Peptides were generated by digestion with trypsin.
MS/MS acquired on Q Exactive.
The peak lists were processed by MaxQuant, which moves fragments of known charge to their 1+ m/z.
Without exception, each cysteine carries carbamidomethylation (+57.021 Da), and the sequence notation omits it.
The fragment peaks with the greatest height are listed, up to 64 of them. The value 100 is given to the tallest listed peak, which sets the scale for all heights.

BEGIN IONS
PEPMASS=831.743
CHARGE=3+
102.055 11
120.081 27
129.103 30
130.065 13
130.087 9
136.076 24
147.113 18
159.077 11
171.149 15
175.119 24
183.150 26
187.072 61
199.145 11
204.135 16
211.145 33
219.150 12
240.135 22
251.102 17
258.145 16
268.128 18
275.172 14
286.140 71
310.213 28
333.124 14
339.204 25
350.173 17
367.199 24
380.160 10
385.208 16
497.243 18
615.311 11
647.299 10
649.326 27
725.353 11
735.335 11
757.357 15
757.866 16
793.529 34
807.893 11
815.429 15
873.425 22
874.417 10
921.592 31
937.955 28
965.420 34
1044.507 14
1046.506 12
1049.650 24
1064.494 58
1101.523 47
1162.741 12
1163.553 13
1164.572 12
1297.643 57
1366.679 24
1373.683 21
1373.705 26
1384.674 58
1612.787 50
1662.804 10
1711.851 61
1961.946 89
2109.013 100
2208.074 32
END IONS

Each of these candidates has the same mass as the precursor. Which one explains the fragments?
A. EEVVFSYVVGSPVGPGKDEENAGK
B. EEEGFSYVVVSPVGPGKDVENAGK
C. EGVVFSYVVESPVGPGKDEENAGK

C.

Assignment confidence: 99%
Marked peaks: a1 102.06 | Imm-F 120.08 | y1-H2O 129.10 | y1-NH3 130.09 | Imm-Y 136.08 | y1 147.11 | a2 159.08 | internal VV-CO 171.15 | b2 187.07 | internal VV 199.15 | y2 204.14 | internal SY 251.10 | a3 258.15 | b3-H2O 268.13 | y3 275.17 | b3 286.14 | internal SYV 350.17 | b4-H2O 367.20 | b4 385.21 | internal VFSY 497.24 | y6 647.30 | y13 2+ 649.33 | y15 2+ 757.36 | y18 2+ 937.96 | y10 1044.51 | y20-NH3 2+ 1046.51 | y11 1101.52 | y13 1297.64 | y14 1384.67 | y16 1612.79 | y17 1711.85 | y19 1961.95 | y20 2109.01 | y21 2208.07